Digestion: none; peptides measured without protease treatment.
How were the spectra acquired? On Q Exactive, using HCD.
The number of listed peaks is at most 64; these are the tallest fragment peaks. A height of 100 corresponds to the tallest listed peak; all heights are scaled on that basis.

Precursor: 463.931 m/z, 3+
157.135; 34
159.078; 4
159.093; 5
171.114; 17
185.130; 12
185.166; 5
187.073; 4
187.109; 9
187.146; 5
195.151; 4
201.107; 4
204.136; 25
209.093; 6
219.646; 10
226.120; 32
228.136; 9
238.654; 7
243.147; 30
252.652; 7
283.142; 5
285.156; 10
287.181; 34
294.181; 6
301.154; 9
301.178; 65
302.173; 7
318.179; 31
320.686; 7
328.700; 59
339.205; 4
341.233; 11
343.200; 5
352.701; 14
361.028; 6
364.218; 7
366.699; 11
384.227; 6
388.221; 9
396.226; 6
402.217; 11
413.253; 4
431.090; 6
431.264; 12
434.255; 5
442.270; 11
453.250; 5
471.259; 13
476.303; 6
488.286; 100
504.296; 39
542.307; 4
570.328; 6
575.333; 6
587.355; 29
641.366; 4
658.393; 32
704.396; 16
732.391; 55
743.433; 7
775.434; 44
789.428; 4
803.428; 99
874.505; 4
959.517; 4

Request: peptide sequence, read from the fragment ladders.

The precursor sits at m/z 463.931 with charge 3+, so the neutral mass is 1388.771 Da.

y series, C-terminal residue first, counted from water plus a proton (19.018):
y2 204.136: +185.118 = a gap, perhaps G + K
y3 318.179: +114.043 = N
y4 431.264: +113.085 = L/I
y5 488.286: +57.022 = G
y6 587.355: +99.069 = V
y7 658.393: +71.038 = A
y8 789.428: +131.035 = M
Gap from the last y ion to MH+: 600.35 = an open gap

We read the b series from the N-terminus, starting from a proton (1.007):
b2 185.130: +184.123 = a gap, perhaps A + L/I
b3 341.233: +156.103 = R
b4 504.296: +163.063 = Y
b6 732.391: +228.095 = a gap, perhaps D + L/I, or E + V, or M + P, or N + N
b7 803.428: +71.037 = A
b? 959.517: +156.089 = a gap, perhaps R, or G + V

b 504.296 plus y 789.428 differs from the neutral mass plus two protons by 97.06 = P

Together the steps give [184.123 Da]RYPMAVGLN[185.118 Da], with each open stretch written as its mass. Any L could be I.

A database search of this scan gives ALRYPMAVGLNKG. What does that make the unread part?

Gap 184.123 -> AL (184.121)
Gap 185.118 -> KG (185.116)
Calculated mass 1388.760 Da; observed 1388.771 Da.

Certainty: firm
Assigned peaks:
y2 204.136
y3 318.179
y4 431.264
y5 488.286
y6 587.355
y6++ 294.181
y7 658.393
y8 789.428
b2 185.130
b3 341.233
b4 504.296
b4++ 252.652
b5++ 301.178
b6 732.391
b6++ 366.699
b7 803.428
b7++ 402.217
b9 959.517
y2-NH3 187.109
y3-NH3 301.154
y4-H2O 413.253
y5-NH3 471.259
y6-NH3 570.328
y7-NH3 641.366
a2 157.135
a4 476.303
a6 704.396
a7 775.434
int(AV) 171.114
int(LN) 228.136
int(NK) 243.147
int(GLN) 285.156
int(VGLN) 384.227